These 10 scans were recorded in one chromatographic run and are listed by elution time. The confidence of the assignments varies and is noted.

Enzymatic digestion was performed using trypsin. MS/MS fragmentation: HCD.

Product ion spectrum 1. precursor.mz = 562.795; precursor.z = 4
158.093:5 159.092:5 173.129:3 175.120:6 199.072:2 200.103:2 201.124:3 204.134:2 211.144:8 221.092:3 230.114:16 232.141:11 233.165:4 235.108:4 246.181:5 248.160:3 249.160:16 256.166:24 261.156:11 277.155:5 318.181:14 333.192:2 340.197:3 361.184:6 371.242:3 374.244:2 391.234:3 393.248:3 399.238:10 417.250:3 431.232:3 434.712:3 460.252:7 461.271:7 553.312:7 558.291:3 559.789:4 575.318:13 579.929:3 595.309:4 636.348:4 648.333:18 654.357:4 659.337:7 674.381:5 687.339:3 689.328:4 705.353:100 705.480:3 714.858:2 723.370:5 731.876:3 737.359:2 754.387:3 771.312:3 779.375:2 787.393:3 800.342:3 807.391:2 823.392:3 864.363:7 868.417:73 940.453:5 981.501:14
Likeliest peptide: RIEPGTAQQHAQQQVNSIGGK with an M+1 precursor
Probability correct: 0.98
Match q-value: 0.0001
Ion assignments:
158.093:5 [?] 159.092:5 [?] 173.129:3 [?] 175.120:6 [?] 199.072:2 [?] 200.103:2 [?] 201.124:3 [?] 204.134:2 [y2] 211.144:8 [?] 221.092:3 [?] 230.114:16 [int(GTA)] 232.141:11 [?] 233.165:4 [?] 235.108:4 [?] 246.181:5 [?] 248.160:3 [?] 249.160:16 [?] 256.166:24 [?] 261.156:11 [y3] 277.155:5 [b5^2] 318.181:14 [?] 333.192:2 [?] 340.197:3 [?] 361.184:6 [?] 371.242:3 [a3] 374.244:2 [y4] 391.234:3 [?] 393.248:3 [?] 399.238:10 [b3] 417.250:3 [?] 431.232:3 [?] 434.712:3 [?] 460.252:7 [?] 461.271:7 [y5] 553.312:7 [b5] 558.291:3 [b15^3] 559.789:4 [b10^2] 575.318:13 [y6] 579.929:3 [?] 595.309:4 [b11^2] 636.348:4 [b6-18] 648.333:18 [?] 654.357:4 [b6] 659.337:7 [b12^2] 674.381:5 [y7] 687.339:3 [?] 689.328:4 [?] 705.353:100 [?] 705.480:3 [?] 714.858:2 [b13-17^2] 723.370:5 [b13^2] 731.876:3 [?] 737.359:2 [?] 754.387:3 [?] 771.312:3 [?] 779.375:2 [?] 787.393:3 [b14^2] 800.342:3 [?] 807.391:2 [?] 823.392:3 [?] 864.363:7 [?] 868.417:73 [?] 940.453:5 [?] 981.501:14 [b9]

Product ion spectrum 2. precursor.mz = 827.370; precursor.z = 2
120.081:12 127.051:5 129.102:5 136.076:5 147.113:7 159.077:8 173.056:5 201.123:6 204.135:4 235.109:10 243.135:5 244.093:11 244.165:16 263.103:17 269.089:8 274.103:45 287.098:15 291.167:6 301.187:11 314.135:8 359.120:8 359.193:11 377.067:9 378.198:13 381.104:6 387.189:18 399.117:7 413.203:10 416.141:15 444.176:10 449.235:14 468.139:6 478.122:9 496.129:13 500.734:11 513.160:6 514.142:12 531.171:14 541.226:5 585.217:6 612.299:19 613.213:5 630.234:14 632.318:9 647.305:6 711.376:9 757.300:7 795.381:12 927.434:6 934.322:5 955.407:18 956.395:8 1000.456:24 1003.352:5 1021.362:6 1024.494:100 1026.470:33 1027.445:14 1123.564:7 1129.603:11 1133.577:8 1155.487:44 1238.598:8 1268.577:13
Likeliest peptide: N[+0.9840]GNEDVPSEVYASSGK
Probability correct: 0.90
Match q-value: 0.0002
Ion assignments:
120.081:12 [?] 127.051:5 [?] 129.102:5 [y1-18] 136.076:5 [imm(Y)] 147.113:7 [y1] 159.077:8 [?] 173.056:5 [b2] 201.123:6 [?] 204.135:4 [y2] 235.109:10 [?] 243.135:5 [?] 244.093:11 [?] 244.165:16 [?] 263.103:17 [?] 269.089:8 [b3-18] 274.103:45 [?] 287.098:15 [b3] 291.167:6 [y3] 301.187:11 [?] 314.135:8 [int(PSE)] 359.120:8 [int(NED)] 359.193:11 [?] 377.067:9 [?] 378.198:13 [y4] 381.104:6 [?] 387.189:18 [?] 399.117:7 [b4-17] 413.203:10 [int(VPSE)] 416.141:15 [b4] 444.176:10 [?] 449.235:14 [y5] 468.139:6 [?] 478.122:9 [?] 496.129:13 [?] 500.734:11 [?] 513.160:6 [b5-18] 514.142:12 [b5-17] 531.171:14 [b5] 541.226:5 [?] 585.217:6 [?] 612.299:19 [y6] 613.213:5 [b6-17] 630.234:14 [b6] 632.318:9 [?] 647.305:6 [int(PSEVYA)] 711.376:9 [y7] 757.300:7 [?] 795.381:12 [?] 927.434:6 [y9] 934.322:5 [?] 955.407:18 [?] 956.395:8 [?] 1000.456:24 [?] 1003.352:5 [?] 1021.362:6 [?] 1024.494:100 [y10] 1026.470:33 [?] 1027.445:14 [?] 1123.564:7 [y11] 1129.603:11 [?] 1133.577:8 [?] 1155.487:44 [?] 1238.598:8 [y12] 1268.577:13 [?]

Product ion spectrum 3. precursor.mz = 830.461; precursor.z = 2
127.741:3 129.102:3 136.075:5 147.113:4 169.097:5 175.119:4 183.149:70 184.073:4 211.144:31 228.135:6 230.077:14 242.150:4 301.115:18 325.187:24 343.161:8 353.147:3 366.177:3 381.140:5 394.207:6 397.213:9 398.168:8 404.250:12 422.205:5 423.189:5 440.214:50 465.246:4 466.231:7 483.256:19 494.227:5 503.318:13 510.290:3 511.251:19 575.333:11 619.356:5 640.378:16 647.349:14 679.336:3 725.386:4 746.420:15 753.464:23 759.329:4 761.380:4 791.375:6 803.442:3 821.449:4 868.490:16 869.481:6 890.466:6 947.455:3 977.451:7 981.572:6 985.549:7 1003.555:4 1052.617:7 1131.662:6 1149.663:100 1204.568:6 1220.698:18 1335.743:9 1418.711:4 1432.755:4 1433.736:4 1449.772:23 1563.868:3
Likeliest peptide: PINDAPAIDLHVGSIK
Probability correct: 0.99
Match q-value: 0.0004
Ion assignments:
127.741:3 [?] 129.102:3 [y1-18] 136.075:5 [?] 147.113:4 [y1] 169.097:5 [int(AP)] 175.119:4 [?] 183.149:70 [a2] 184.073:4 [?] 211.144:31 [b2] 228.135:6 [int(IN)] 230.077:14 [int(ND)] 242.150:4 [?] 301.115:18 [int(NDA)] 325.187:24 [b3] 343.161:8 [int(IND)] 353.147:3 [?] 366.177:3 [int(DLH)] 381.140:5 [?] 394.207:6 [?] 397.213:9 [?] 398.168:8 [int(NDAP)] 404.250:12 [y4] 422.205:5 [b4-18] 423.189:5 [b4-17] 440.214:50 [b4] 465.246:4 [int(DLHV)] 466.231:7 [?] 483.256:19 [a5] 494.227:5 [b5-17] 503.318:13 [y5] 510.290:3 [int(PAIDL)] 511.251:19 [b5] 575.333:11 [y11^2] 619.356:5 [?] 640.378:16 [y6] 647.349:14 [int(PAIDLH)] 679.336:3 [b7] 725.386:4 [y14^2] 746.420:15 [?] 753.464:23 [y7] 759.329:4 [?] 761.380:4 [?] 791.375:6 [?] 803.442:3 [?] 821.449:4 [precursor-18^2] 868.490:16 [y8] 869.481:6 [?] 890.466:6 [?] 947.455:3 [?] 977.451:7 [?] 981.572:6 [y9] 985.549:7 [?] 1003.555:4 [?] 1052.617:7 [y10] 1131.662:6 [y11-18] 1149.663:100 [y11] 1204.568:6 [?] 1220.698:18 [y12] 1335.743:9 [?] 1418.711:4 [?] 1432.755:4 [y14-17] 1433.736:4 [?] 1449.772:23 [y14] 1563.868:3 [?]

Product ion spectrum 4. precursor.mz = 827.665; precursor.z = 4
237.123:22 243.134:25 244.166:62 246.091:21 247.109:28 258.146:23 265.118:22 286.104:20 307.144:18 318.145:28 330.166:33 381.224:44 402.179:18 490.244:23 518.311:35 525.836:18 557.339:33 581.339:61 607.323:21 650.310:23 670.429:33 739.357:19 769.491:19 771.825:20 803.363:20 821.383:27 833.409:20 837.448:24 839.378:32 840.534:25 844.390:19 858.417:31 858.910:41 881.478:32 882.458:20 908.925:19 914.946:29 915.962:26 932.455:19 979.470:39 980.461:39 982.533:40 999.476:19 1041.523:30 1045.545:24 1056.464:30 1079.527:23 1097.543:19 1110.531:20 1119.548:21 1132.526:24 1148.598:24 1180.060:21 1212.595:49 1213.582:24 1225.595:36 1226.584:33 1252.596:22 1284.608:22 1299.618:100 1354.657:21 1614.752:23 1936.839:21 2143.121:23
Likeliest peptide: YTALDSTSPLVSIELTDSISDDTSNVSLHPK with an M+2 precursor
Probability correct: 0.99
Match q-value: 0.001
Ion assignments:
237.123:22 [a2] 243.134:25 [int(IE)] 244.166:62 [y2] 246.091:21 [?] 247.109:28 [b2-18] 258.146:23 [?] 265.118:22 [b2] 286.104:20 [?] 307.144:18 [?] 318.145:28 [b3-18] 330.166:33 [int(SIE)] 381.224:44 [y3] 402.179:18 [?] 490.244:23 [?] 518.311:35 [?] 525.836:18 [?] 557.339:33 [?] 581.339:61 [y5] 607.323:21 [?] 650.310:23 [y12^2] 670.429:33 [?] 739.357:19 [?] 769.491:19 [?] 771.825:20 [?] 803.363:20 [?] 821.383:27 [?] 833.409:20 [?] 837.448:24 [?] 839.378:32 [b8] 840.534:25 [?] 844.390:19 [?] 858.417:31 [?] 858.910:41 [?] 881.478:32 [y8] 882.458:20 [?] 908.925:19 [?] 914.946:29 [y17^2] 915.962:26 [?] 932.455:19 [?] 979.470:39 [y18^2] 980.461:39 [?] 982.533:40 [y9] 999.476:19 [?] 1041.523:30 [?] 1045.545:24 [?] 1056.464:30 [?] 1079.527:23 [y20^2] 1097.543:19 [?] 1110.531:20 [?] 1119.548:21 [?] 1132.526:24 [?] 1148.598:24 [?] 1180.060:21 [?] 1212.595:49 [y11] 1213.582:24 [?] 1225.595:36 [?] 1226.584:33 [?] 1252.596:22 [?] 1284.608:22 [?] 1299.618:100 [y12] 1354.657:21 [?] 1614.752:23 [y15] 1936.839:21 [?] 2143.121:23 [?]

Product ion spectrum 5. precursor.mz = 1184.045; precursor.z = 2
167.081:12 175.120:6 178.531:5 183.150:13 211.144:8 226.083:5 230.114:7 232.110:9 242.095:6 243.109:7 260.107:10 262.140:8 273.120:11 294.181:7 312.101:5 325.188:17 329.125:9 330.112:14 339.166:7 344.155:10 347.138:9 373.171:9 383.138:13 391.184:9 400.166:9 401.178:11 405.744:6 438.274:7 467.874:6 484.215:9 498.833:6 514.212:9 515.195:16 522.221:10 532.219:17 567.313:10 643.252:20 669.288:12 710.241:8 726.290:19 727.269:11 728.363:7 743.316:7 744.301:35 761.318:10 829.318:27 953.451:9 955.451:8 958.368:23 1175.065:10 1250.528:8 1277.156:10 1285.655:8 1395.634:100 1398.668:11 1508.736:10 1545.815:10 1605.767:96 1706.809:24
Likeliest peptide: QMSANQTPIPLNIEC[+57.0215]FMEDK with an M+1 precursor
Probability correct: 0.99
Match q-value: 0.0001
Ion assignments:
167.081:12 [?] 175.120:6 [?] 178.531:5 [?] 183.150:13 [int(PI-28)] 211.144:8 [int(PI)] 226.083:5 [?] 230.114:7 [int(QT)] 232.110:9 [a2] 242.095:6 [b2-18] 243.109:7 [int(NQ)] 260.107:10 [b2] 262.140:8 [y2] 273.120:11 [int(SAN)] 294.181:7 [?] 312.101:5 [?] 325.188:17 [int(PLN)] 329.125:9 [b3-18] 330.112:14 [b3-17] 339.166:7 [?] 344.155:10 [int(NQT)] 347.138:9 [b3] 373.171:9 [y3-18] 383.138:13 [?] 391.184:9 [y3] 400.166:9 [b4-18] 401.178:11 [int(SANQ)] 405.744:6 [?] 438.274:7 [int(IPLN)] 467.874:6 [?] 484.215:9 [?] 498.833:6 [?] 514.212:9 [b5-18] 515.195:16 [b5-17] 522.221:10 [y4] 532.219:17 [b5] 567.313:10 [int(PLNIE)] 643.252:20 [b6-17] 669.288:12 [y5] 710.241:8 [?] 726.290:19 [?] 727.269:11 [?] 728.363:7 [?] 743.316:7 [b7-18] 744.301:35 [b7-17] 761.318:10 [b7] 829.318:27 [y6] 953.451:9 [b9-18] 955.451:8 [?] 958.368:23 [y7] 1175.065:10 [?] 1250.528:8 [?] 1277.156:10 [?] 1285.655:8 [?] 1395.634:100 [y11] 1398.668:11 [?] 1508.736:10 [y12] 1545.815:10 [?] 1605.767:96 [y13] 1706.809:24 [y14]

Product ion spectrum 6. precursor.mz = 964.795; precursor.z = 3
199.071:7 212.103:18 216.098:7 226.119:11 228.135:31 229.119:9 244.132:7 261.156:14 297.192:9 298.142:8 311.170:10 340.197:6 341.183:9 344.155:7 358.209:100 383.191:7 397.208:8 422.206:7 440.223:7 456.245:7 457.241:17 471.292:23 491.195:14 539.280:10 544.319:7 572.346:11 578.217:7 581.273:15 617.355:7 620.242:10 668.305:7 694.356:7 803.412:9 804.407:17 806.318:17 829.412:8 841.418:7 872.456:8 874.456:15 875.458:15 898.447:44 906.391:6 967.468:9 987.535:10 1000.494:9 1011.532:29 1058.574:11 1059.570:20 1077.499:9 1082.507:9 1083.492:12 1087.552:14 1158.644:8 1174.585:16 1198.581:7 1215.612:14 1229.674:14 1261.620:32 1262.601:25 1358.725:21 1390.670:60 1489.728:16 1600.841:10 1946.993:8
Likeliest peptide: LNTQPMFDEWVESVQSQNWTLPNK with an M+1 precursor
Probability correct: 0.90
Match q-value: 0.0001
Ion assignments:
199.071:7 [?] 212.103:18 [?] 216.098:7 [?] 226.119:11 [?] 228.135:31 [b2] 229.119:9 [?] 244.132:7 [y2-17] 261.156:14 [y2] 297.192:9 [?] 298.142:8 [?] 311.170:10 [b3-18] 340.197:6 [y3-18] 341.183:9 [y3-17] 344.155:7 [int(NTQ)] 358.209:100 [y3] 383.191:7 [?] 397.208:8 [?] 422.206:7 [?] 440.223:7 [?] 456.245:7 [?] 457.241:17 [b4] 471.292:23 [y4] 491.195:14 [int(PMFD)] 539.280:10 [?] 544.319:7 [?] 572.346:11 [y5] 578.217:7 [?] 581.273:15 [?] 617.355:7 [?] 620.242:10 [int(PMFDE)] 668.305:7 [b6-17] 694.356:7 [?] 803.412:9 [?] 804.407:17 [?] 806.318:17 [int(PMFDEW)] 829.412:8 [?] 841.418:7 [?] 872.456:8 [y7] 874.456:15 [?] 875.458:15 [?] 898.447:44 [?] 906.391:6 [?] 967.468:9 [?] 987.535:10 [?] 1000.494:9 [?] 1011.532:29 [?] 1058.574:11 [?] 1059.570:20 [?] 1077.499:9 [?] 1082.507:9 [?] 1083.492:12 [?] 1087.552:14 [y9] 1158.644:8 [?] 1174.585:16 [?] 1198.581:7 [y10-17] 1215.612:14 [y10] 1229.674:14 [?] 1261.620:32 [?] 1262.601:25 [?] 1358.725:21 [?] 1390.670:60 [?] 1489.728:16 [?] 1600.841:10 [?] 1946.993:8 [?]

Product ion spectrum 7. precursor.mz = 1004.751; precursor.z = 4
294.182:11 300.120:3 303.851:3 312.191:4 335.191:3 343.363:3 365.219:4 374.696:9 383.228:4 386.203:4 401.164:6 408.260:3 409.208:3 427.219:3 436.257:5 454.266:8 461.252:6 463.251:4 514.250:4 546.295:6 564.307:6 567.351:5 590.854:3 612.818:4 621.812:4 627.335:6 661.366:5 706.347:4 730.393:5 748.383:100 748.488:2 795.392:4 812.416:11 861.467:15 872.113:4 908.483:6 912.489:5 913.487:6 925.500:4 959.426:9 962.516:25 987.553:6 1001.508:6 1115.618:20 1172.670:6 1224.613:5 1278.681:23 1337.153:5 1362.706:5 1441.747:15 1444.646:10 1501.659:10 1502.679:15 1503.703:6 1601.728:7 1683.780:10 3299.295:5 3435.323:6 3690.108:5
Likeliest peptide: SPTDLLNALSETVGPDTTAPHFAYIDDPITIPSTQSTK with an M+2 precursor
Probability correct: 0.90
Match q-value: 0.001
Ion assignments:
294.182:11 [int(PIT-18)] 300.120:3 [?] 303.851:3 [?] 312.191:4 [int(PIT)] 335.191:3 [y3] 343.363:3 [?] 365.219:4 [?] 374.696:9 [y7^2] 383.228:4 [?] 386.203:4 [int(NALS)] 401.164:6 [b4] 408.260:3 [?] 409.208:3 [?] 427.219:3 [int(PTDL)] 436.257:5 [?] 454.266:8 [?] 461.252:6 [?] 463.251:4 [y4] 514.250:4 [b5] 546.295:6 [?] 564.307:6 [?] 567.351:5 [?] 590.854:3 [?] 612.818:4 [?] 621.812:4 [?] 627.335:6 [b6] 661.366:5 [?] 706.347:4 [?] 730.393:5 [?] 748.383:100 [y7] 748.488:2 [?] 795.392:4 [b8-17] 812.416:11 [b8] 861.467:15 [y8] 872.113:4 [?] 908.483:6 [?] 912.489:5 [?] 913.487:6 [?] 925.500:4 [b9] 959.426:9 [?] 962.516:25 [y9] 987.553:6 [?] 1001.508:6 [?] 1115.618:20 [?] 1172.670:6 [?] 1224.613:5 [b12-18] 1278.681:23 [?] 1337.153:5 [y25^2] 1362.706:5 [?] 1441.747:15 [?] 1444.646:10 [?] 1501.659:10 [?] 1502.679:15 [?] 1503.703:6 [?] 1601.728:7 [?] 1683.780:10 [?] 3299.295:5 [?] 3435.323:6 [?] 3690.108:5 [?]

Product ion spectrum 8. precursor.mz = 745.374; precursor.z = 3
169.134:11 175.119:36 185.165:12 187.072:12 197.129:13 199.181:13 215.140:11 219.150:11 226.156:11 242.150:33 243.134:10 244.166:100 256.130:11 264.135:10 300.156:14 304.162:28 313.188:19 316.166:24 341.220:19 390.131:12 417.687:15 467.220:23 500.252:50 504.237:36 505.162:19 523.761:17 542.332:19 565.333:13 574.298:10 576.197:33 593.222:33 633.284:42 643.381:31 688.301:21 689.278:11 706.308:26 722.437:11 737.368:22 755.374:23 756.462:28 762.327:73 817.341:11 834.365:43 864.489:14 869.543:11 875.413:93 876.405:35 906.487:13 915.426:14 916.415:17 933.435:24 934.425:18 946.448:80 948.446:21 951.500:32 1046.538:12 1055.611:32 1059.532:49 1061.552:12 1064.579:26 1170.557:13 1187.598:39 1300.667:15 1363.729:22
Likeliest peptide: QYDDAIQVLQLALEEAEER with an M+1 precursor
Probability correct: 0.99
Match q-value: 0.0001
Ion assignments:
169.134:11 [?] 175.119:36 [y1] 185.165:12 [?] 187.072:12 [int(DA)] 197.129:13 [?] 199.181:13 [?] 215.140:11 [int(LE-28)] 219.150:11 [?] 226.156:11 [?] 242.150:33 [int(IQ)] 243.134:10 [int(LE)] 244.166:100 [?] 256.130:11 [?] 264.135:10 [a2] 300.156:14 [int(DAI)] 304.162:28 [y2] 313.188:19 [int(AIQ)] 316.166:24 [?] 341.220:19 [int(IQV)] 390.131:12 [b3-17] 417.687:15 [?] 467.220:23 [?] 500.252:50 [?] 504.237:36 [y4] 505.162:19 [b4-17] 523.761:17 [?] 542.332:19 [?] 565.333:13 [?] 574.298:10 [?] 576.197:33 [b5-17] 593.222:33 [b5] 633.284:42 [y5] 643.381:31 [?] 688.301:21 [b6-18] 689.278:11 [b6-17] 706.308:26 [b6] 722.437:11 [?] 737.368:22 [?] 755.374:23 [?] 756.462:28 [?] 762.327:73 [y6] 817.341:11 [b7-17] 834.365:43 [b7] 864.489:14 [?] 869.543:11 [?] 875.413:93 [y7] 876.405:35 [?] 906.487:13 [?] 915.426:14 [b8-18] 916.415:17 [b8-17] 933.435:24 [b8] 934.425:18 [?] 946.448:80 [y8] 948.446:21 [?] 951.500:32 [?] 1046.538:12 [?] 1055.611:32 [?] 1059.532:49 [y9] 1061.552:12 [?] 1064.579:26 [?] 1170.557:13 [y10-17] 1187.598:39 [y10] 1300.667:15 [y11] 1363.729:22 [?]

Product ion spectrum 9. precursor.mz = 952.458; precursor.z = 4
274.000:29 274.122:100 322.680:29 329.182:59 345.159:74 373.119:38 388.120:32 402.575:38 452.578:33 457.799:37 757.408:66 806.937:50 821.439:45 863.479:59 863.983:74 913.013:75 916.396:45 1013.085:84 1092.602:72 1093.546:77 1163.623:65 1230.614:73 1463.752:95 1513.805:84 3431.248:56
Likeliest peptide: C[+57.0215]LAPDC[+57.0215]QMGGLGC[+57.0215]DNMTVVLVGLLHGQSPDTLFTK with an M+2 precursor
Probability correct: 0.85
Competing matches: something unlisted 0.15
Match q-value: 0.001
Ion assignments:
274.000:29 [?] 274.122:100 [b2] 322.680:29 [?] 329.182:59 [?] 345.159:74 [b3] 373.119:38 [int(PDC[+57.0215])] 388.120:32 [?] 402.575:38 [?] 452.578:33 [?] 457.799:37 [?] 757.408:66 [y14^2] 806.937:50 [y15^2] 821.439:45 [y7] 863.479:59 [y16^2] 863.983:74 [y16^2 iso1] 913.013:75 [y17^2] 916.396:45 [?] 1013.085:84 [?] 1092.602:72 [?] 1093.546:77 [y10] 1163.623:65 [?] 1230.614:73 [y11] 1463.752:95 [?] 1513.805:84 [y14] 3431.248:56 [?]

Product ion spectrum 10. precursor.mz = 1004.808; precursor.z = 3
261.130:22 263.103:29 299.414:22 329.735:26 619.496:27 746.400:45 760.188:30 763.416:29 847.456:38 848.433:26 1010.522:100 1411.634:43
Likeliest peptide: FDADGSGKLEFDEFC[+57.0215]ALVYTVANTVDK with an M+1 precursor
Probability correct: 0.60
Competing matches: something unlisted 0.40
Ion assignments:
261.130:22 [?] 263.103:29 [b2] 299.414:22 [?] 329.735:26 [?] 619.496:27 [?] 746.400:45 [y7] 760.188:30 [?] 763.416:29 [?] 847.456:38 [y8] 848.433:26 [?] 1010.522:100 [y9] 1411.634:43 [?]